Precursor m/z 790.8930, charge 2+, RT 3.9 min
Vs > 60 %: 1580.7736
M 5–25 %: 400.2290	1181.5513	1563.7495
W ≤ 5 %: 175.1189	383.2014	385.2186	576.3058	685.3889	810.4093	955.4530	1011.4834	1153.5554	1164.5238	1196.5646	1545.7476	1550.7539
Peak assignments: 175.1189 y1 +R | 400.2290 y4 +PAG | 810.4093 y8 | 1011.4834 y11 +GGS | 1196.5646 y13 +NA | 385.2186 b3 +RVE | 955.4530 b10 | 1181.5513 b12 +PE | 383.2014 y4-NH3 | 1164.5238 b12-NH3 | 1153.5554 a12 | 1580.7736 precursor
Leading candidate: RVENAGGSPSPEPAGR
Match probability: 90%
Close rivals: none
Mods: none
Chemical formula: C64H105N23O24
Monoisotopic mass: 1579.7703 Da
Precursor error: +0.7 ppm
Explained intensity: 86%
Bond coverage: 6 of 15

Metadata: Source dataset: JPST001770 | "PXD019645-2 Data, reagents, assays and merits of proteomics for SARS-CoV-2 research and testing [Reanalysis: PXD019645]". Digestion of the proteins employed trypsin. The spectra were recorded on Orbitrap Fusion Lumos.